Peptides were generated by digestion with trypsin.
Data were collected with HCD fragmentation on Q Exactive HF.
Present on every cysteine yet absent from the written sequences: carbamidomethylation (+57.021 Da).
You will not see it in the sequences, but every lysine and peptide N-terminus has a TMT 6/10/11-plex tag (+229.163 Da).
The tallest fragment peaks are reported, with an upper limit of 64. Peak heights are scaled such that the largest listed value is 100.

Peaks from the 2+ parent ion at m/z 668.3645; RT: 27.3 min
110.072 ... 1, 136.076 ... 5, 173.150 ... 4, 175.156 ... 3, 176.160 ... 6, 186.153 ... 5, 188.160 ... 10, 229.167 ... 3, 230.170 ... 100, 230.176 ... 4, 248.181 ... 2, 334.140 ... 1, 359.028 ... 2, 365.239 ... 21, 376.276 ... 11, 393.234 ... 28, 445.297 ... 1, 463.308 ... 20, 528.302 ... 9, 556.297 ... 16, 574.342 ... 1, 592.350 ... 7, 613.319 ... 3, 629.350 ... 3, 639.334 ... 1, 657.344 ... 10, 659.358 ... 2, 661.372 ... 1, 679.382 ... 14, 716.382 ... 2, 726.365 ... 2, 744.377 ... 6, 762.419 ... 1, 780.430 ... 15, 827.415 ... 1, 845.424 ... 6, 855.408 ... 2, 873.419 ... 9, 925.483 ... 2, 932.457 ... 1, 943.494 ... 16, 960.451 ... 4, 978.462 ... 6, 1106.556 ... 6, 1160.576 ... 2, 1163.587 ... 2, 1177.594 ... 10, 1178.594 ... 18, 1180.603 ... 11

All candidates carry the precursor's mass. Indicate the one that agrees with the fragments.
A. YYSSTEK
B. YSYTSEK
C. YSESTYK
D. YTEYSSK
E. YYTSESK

E: YYTSESK. Matched fragment ions of the b and y series: 6 for A, 6 for B, 4 for C, 6 for D and 12 for E.

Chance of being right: 0.99
Explained peaks: [(376.276, "y1"), (463.308, "y2"), (592.350, "y3"), (679.382, "y4"), (780.430, "y5"), (943.494, "y6"), (393.234, "b1"), (556.297, "b2"), (657.344, "b3"), (744.377, "b4"), (873.419, "b5"), (960.451, "b6"), (445.297, "y2-H2O"), (574.342, "y3-H2O"), (661.372, "y4-H2O"), (762.419, "y5-H2O"), (925.483, "y6-H2O"), (639.334, "b3-H2O"), (726.365, "b4-H2O"), (855.408, "b5-H2O"), (365.239, "a1"), (528.302, "a2"), (629.350, "a3"), (716.382, "a4"), (845.424, "a5"), (932.457, "a6"), (659.358, "parent-H2O(2+)"), (136.076, "imm(Y)"), (230.170, "cleaved tag")]